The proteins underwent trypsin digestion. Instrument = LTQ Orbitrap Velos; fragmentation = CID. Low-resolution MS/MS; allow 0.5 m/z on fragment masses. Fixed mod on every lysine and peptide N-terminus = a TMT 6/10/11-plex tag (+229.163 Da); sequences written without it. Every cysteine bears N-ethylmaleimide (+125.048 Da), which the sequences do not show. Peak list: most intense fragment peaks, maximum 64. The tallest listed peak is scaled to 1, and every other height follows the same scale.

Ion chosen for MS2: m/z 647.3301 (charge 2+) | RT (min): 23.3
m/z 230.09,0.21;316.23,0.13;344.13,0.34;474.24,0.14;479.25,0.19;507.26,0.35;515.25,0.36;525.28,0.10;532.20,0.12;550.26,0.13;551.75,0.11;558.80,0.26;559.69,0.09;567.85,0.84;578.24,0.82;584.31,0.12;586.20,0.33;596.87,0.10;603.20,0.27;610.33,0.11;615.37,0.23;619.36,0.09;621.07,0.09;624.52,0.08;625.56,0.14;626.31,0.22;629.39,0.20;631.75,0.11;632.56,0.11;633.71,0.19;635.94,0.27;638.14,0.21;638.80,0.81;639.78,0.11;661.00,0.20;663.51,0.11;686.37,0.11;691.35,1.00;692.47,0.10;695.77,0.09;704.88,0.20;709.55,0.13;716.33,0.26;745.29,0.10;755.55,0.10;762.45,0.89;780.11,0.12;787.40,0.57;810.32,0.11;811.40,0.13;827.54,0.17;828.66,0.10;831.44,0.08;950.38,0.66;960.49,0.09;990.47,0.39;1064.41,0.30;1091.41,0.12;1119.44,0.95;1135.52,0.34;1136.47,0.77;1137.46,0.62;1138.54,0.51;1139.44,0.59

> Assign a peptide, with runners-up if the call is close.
{"NYAIACER": "very high, 99%"}

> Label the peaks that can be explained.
{"532.20": "y3 +CER", "603.20": "y4 +A", "716.33": "y5 +I", "787.40": "y6 +A", "950.38": "y7 +Y", "344.13": "b1 +N", "507.26": "b2 +Y", "578.24": "b3 +A", "691.35": "b4 +I", "762.45": "b5 +A", "990.47": "b6 +C", "1119.44": "b7 +E", "745.29": "b5-NH3", "316.23": "a1", "479.25": "a2", "550.26": "a3", "638.14": "parent-H2O 2+", "692.47": "b4 isotope"}

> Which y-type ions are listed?
y3, y4, y5, y6 and y7.

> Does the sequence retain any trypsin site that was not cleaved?
None were missed.

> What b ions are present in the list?
b1, b2, b3, b4, b5, b6 and b7.

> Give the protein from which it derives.
Protein O-mannosyl-transferase TMEM260 (Tmem260, Q8BMD6), residues 638 to 645.